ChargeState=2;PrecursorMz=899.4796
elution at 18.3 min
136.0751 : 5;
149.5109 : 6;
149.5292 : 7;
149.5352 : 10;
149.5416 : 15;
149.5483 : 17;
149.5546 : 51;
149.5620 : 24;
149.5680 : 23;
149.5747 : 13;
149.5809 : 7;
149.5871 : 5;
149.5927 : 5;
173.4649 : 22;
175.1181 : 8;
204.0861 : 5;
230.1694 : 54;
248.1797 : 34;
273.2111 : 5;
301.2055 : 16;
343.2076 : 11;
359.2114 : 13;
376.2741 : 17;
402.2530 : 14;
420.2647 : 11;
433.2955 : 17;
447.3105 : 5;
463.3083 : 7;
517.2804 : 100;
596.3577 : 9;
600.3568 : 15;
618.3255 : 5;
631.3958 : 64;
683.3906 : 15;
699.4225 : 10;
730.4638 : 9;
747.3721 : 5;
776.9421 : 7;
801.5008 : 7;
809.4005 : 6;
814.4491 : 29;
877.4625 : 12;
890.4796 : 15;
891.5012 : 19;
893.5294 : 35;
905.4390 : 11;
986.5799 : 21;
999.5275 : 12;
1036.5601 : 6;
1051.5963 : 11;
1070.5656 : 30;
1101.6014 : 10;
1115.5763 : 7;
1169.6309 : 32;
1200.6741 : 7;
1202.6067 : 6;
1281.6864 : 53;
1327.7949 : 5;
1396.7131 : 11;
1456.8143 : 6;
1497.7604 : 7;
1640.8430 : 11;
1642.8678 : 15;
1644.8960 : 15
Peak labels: 376.2741 [y1]; 433.2955 [y2]; 596.3577 [y3]; 683.3906 [y4]; 893.5294 [y6]; 1051.5963 [y8]; 1281.6864 [y10]; 1396.7131 [y11]; 1497.7604 [y12]; 301.2055 [b1]; 402.2530 [b2]; 517.2804 [b3]; 618.3255 [b4]; 747.3721 [b5]; 905.4390 [b7]; 1115.5763 [b9]; 1202.6067 [b10]; 273.2111 [a1]; 890.4796 [p-H2O++]; 136.0751 [imm Y]; 230.1694 [cleaved tag]
Suggested sequence: [TMT6plex]-ATN[Deamidated]TEGTPLSYGK[TMT6plex]
Confidence: near certain, 99%
Modified residues: a TMT 6/10/11-plex tag on the N-terminus, deamidation on N3 and a TMT 6/10/11-plex tag on K13
Bonds covered: 10 of 12
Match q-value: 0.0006
Protein: Phosphoacetylglucosamine mutase (CTHT_0052760, G0SDR9)
Protein positions: 175-187
Species: Chaetomium thermophilum
Precursor neutral mass: 1796.945 Da

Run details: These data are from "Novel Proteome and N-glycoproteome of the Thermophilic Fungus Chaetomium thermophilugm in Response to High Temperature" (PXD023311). Taxonomy: Thermochaetoides thermophila. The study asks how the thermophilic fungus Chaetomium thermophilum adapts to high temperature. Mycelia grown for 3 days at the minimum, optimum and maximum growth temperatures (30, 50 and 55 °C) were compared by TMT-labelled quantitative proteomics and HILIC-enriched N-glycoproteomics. Sample details: strain: CGMCC 3.17990; material: mycelium; medium: CCM medium; time: 3 days growth; temperature: 30, 50 and 55 °C mixed in one TMT set; fraction: 14. Proteins were proteolysed with trypsin. Peptides were fragmented with HCD and the spectra were recorded on Q Exactive Plus.